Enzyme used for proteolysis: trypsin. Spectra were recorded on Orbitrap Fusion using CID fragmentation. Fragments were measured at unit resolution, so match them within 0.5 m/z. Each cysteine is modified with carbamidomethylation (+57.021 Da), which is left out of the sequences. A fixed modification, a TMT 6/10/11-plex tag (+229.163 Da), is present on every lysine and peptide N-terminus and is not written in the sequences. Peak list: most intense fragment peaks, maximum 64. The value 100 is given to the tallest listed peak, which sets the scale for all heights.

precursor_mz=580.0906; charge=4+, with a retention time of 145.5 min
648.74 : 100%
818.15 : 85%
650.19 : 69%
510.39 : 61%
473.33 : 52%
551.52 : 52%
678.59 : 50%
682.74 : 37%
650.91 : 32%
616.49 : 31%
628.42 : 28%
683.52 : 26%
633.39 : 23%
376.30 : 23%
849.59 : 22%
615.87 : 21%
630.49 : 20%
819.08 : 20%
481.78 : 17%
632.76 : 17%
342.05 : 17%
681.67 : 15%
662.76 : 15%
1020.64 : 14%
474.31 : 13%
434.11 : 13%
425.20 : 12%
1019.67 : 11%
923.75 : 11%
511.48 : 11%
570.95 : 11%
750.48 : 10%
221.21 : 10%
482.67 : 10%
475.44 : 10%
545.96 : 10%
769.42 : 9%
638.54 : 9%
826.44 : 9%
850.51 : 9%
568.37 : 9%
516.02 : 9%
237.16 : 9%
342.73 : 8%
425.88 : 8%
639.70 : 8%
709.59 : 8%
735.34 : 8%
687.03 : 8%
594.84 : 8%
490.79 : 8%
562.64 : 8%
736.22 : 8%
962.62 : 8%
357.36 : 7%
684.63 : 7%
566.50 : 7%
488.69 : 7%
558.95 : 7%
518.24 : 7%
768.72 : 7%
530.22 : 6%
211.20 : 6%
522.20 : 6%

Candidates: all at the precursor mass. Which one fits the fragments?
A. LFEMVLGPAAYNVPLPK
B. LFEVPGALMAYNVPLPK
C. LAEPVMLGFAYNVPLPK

Candidate A, LFEMVLGPAAYNVPLPK. b and y ions matched in the spectrum: 14 for A, 8 for B and 7 for C.

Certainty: almost certain
Peaks accounted for:
  818.15 b13++
  650.19 y10++
  510.39 b7++
  473.33 y2
  678.59 y11++
  376.30 y1
  849.59 b5
  474.31 y2 isotope
  1019.67 b7
  750.48 b4
  850.51 b5 isotope
  568.37 y3-H2O
  735.34 y12++
  962.62 b6
  558.95 b8++
  768.72 b12++